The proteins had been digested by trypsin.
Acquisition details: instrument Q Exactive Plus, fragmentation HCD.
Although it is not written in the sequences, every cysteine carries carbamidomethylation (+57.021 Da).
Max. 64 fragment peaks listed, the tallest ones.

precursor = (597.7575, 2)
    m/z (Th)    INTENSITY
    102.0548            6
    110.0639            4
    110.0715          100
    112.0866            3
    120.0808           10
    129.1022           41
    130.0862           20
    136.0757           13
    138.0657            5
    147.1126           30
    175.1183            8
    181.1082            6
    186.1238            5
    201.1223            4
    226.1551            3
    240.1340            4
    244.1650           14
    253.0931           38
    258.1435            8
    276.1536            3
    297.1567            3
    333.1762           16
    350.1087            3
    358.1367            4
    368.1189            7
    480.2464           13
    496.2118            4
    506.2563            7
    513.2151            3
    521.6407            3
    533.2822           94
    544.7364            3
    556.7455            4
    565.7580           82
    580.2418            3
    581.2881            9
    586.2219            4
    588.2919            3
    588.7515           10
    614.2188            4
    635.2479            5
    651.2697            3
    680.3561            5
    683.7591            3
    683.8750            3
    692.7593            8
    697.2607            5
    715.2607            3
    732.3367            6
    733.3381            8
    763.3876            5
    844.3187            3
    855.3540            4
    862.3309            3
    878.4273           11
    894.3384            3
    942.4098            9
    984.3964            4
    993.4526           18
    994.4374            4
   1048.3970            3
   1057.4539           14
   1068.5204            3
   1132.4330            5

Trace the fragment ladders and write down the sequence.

Neutral mass 1193.500 Da (precursor m/z 597.7575, 2+).

y ladder as read from the C-terminus, with water plus a proton (19.018) as the base:
y1 147.1126: +128.0948 = K
y2 276.1536: +129.0410 = E
y3 333.1762: +57.0226 = G
y4 480.2464: +147.0702 = F
y5 581.2881: +101.0417 = T
y6 680.3561: +99.0680 = V
y8 942.4098: +262.0537 = a gap (could be D + M(+15.99), in either order)
y9 1057.4539: +115.0441 = D
How far from the last y ion to MH+? 137.05 = H

b ladder, starting at 1.007 for a proton, read from the N-terminus:
b2 253.0931: +252.0858 = a gap (could be D + H, in either order)
b3 368.1189: +115.0258 = D
b5 614.2188: +246.0999 = a gap (could be M(+15.99) + V, in either order)
b6 715.2607: +101.0419 = T
b7 862.3309: +147.0702 = F
b? 1048.3970: +186.0661 = a gap (could be W, or A + D, or E + G, in either order)
Going from the last b ion to the whole peptide (MH+ minus water): 128.10 = K

The complement of y 680.3561 lies 147.04 from b 368.1189: M(+15.99)

The peptide comes out as HDDM(ox)VTFGEK, calculated mass 1193.502 Da.

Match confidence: 0.99
Peaks accounted for: H immonium (110.07) | parent-CH4SO^2 (565.76) | y1-H2O (129.10) | b2 (253.09) | y1 (147.11) | y1-NH3 (130.09) | y9-CH4SO (993.45) | y3 (333.18) | y9 (1057.45) | y4 (480.25) | F immonium (120.08) | parent-H2O^2 (588.75) | y5 (581.29) | y8 (942.41) | y2-H2O (258.14) | b3 (368.12) | E immonium (102.05) | y6 (680.36) | b6-H2O (697.26) | b8-CH4SO (855.35) | b5 (614.22) | a5 (586.22) | b6^2 (358.14) | b9-CH4SO (984.40) | internal VT (201.12) | y2 (276.15) | b6 (715.26) | b9 (1048.40) | b7 (862.33) | b6-CH4SO (651.27) | b7-H2O (844.32) | b3-H2O (350.11)